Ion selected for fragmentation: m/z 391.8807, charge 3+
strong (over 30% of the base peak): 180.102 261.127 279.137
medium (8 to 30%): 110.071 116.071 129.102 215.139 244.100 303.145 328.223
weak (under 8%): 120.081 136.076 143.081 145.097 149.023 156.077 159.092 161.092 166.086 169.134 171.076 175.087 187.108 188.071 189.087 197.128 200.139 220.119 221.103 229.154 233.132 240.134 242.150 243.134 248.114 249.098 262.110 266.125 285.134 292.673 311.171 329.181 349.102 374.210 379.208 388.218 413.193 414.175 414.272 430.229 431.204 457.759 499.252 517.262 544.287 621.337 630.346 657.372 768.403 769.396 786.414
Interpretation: STAKEIIQHF
ID confidence: near certain
Mods: none; Theoretical neutral mass: 1172.6190 Da; Precursor mass error: +1.1 ppm; Share of listed intensity explained: 19%; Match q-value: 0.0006; Protein match: tRNA (cytidine(32)/guanosine(34)-2'-O)-methyltransferase (FTSJ1, Q9UET6); Protein positions: 96-105; Taxon: Homo sapiens; Residues the ladder does not order: S1-T2
Matched peaks:
110.07,imm(H)
120.08,imm(F)
161.09,a2+
166.09,y1+
171.08,b2-H2O+
189.09,b2+
285.13,y2-H2O+
303.15,y2+
388.22,b4+
413.19,y3-H2O+
414.18,y3-NH3+
431.20,y3+
457.76,y7++
499.25,b5-H2O+
517.26,b5+
544.29,y4+
630.35,b6+
657.37,y5+
768.40,y6-H2O+
786.41,y6+

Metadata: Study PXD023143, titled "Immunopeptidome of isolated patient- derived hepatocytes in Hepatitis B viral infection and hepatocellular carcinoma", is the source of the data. The analysed material came from Homo sapiens. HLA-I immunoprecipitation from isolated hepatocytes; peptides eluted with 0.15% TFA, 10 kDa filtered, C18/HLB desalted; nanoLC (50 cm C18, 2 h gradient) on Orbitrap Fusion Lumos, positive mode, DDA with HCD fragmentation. Sample conditions: extract: HLA-I bound peptides (immunoprecipitation). No digest: the peptides were measured without adding a protease. Setup: Orbitrap Fusion Lumos, HCD.